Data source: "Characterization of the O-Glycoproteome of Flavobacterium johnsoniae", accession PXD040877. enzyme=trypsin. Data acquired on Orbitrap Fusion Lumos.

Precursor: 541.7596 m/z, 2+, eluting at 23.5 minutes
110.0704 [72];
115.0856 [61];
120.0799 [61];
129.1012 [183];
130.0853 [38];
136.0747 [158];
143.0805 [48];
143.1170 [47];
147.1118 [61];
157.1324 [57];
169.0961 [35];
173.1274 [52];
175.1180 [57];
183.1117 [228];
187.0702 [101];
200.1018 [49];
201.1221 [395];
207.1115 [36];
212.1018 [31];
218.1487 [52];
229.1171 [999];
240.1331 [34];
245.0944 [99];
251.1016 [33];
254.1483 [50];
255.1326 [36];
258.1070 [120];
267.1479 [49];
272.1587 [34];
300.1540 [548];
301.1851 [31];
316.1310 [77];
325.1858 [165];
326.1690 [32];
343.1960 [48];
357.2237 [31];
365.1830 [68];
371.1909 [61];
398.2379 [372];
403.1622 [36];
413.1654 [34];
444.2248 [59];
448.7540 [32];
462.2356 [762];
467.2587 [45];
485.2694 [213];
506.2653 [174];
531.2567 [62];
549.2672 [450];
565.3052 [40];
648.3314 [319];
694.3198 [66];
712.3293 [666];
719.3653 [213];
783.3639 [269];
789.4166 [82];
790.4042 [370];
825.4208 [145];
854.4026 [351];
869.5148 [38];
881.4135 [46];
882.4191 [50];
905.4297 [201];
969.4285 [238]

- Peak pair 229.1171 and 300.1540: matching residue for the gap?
  The residue matching the gap of 71.0369 is alanine (A), residue mass 71.0371.

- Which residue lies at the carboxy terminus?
  K (lysine).

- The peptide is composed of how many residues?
  Length: 10 residues.

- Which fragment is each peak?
  147.1118: y1+ +K | 218.1487: y2+ +A | 365.1830: y3+ +M[+15.9949] | 462.2356: y4+ +P | 549.2672: y5+ +S | 712.3293: y6+ +Y | 783.3639: y7+ +A | 854.4026: y8+ +A | 969.4285: y9+ +D | 229.1171: b2+ +LD | 300.1540: b3+ +A | 371.1909: b4+ +A | 129.1012: y1-H2O+ | 130.0853: y1-NH3+ | 301.1851: y3-CH4SO+ | 398.2379: y4-CH4SO+ | 444.2248: y4-H2O+ | 485.2694: y5-CH4SO+ | 531.2567: y5-H2O+ | 648.3314: y6-CH4SO+ | 694.3198: y6-H2O+ | 719.3653: y7-CH4SO+ | 790.4042: y8-CH4SO+ | 905.4297: y9-CH4SO+ | 201.1221: a2+ | 272.1587: a3+ | 343.1960: a4+ | 115.0856: internal AA-CO | 143.0805: internal AA | 187.0702: internal DA | 245.0944: internal PM[+15.9949] | 251.1016: internal YS | 258.1070: internal DAA | 316.1310: internal PM[+15.9949]A | 403.1622: internal SPM[+15.9949]A | 136.0747: imm Y

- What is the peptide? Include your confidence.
  LDAAYSPM[+15.9949]AK
Confidence in the match: 0.99